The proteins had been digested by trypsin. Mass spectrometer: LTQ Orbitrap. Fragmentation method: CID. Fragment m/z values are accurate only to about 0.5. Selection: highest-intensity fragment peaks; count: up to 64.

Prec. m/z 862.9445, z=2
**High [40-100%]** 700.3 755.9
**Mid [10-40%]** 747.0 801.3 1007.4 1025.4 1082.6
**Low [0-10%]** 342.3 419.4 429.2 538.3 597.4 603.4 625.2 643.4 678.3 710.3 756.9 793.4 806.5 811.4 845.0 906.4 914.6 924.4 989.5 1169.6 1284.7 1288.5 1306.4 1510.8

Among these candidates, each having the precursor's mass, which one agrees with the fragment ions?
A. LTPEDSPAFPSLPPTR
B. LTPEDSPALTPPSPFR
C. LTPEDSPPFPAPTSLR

B
Matched b and y ions: 9 for A, 16 for B and 7 for C.

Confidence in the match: firm, 99%
Matched peaks:
  419.4 y3
  603.4 y5
  700.3 y6
  801.3 y7
  914.6 y8
  1082.6 y10
  1169.6 y11
  1284.7 y12
  1510.8 y14
  755.9 y14++
  811.4 b8
  924.4 b9
  1025.4 b10
  747.0 y14-H2O++
  538.3 b5-H2O
  625.2 b6-H2O
  793.4 b8-H2O
  906.4 b9-H2O
  1007.4 b10-H2O